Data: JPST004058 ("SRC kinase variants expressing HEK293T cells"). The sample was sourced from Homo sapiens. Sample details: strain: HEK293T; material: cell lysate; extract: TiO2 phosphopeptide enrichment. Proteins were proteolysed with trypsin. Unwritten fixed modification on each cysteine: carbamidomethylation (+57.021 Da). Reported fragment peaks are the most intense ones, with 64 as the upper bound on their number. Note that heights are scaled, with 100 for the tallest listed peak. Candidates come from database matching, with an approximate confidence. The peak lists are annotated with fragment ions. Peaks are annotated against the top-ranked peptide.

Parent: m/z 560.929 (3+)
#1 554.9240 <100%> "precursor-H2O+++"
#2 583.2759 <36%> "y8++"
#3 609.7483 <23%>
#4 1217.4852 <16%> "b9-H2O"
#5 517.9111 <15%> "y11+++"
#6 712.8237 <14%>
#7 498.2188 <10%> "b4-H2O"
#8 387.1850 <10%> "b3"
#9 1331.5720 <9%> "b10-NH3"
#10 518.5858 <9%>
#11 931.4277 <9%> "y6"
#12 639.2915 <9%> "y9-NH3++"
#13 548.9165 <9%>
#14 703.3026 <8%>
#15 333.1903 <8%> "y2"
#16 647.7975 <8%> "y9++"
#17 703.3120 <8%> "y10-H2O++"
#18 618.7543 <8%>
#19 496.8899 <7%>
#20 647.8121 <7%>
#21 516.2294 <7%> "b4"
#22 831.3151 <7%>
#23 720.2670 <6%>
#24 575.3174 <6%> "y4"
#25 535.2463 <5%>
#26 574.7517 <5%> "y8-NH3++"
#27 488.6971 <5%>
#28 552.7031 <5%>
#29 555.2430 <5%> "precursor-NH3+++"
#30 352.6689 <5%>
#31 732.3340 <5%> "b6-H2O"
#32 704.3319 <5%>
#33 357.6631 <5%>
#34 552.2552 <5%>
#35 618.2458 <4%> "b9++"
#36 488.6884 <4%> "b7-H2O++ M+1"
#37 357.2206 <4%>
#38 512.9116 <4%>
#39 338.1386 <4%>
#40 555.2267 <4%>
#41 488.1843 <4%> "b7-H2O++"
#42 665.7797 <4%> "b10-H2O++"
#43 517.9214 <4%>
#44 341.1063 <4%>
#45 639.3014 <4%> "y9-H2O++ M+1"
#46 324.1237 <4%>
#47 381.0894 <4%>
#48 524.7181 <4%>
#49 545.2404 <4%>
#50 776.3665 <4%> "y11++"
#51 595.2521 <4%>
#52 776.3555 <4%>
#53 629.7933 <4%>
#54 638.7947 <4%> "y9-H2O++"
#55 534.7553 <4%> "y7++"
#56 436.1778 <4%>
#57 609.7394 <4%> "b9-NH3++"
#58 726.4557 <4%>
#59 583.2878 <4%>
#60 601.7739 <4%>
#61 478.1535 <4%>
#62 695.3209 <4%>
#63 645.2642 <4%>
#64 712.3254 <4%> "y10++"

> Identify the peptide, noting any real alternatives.
EKEEPHY[Phospho]IEIWK (confidence 99%)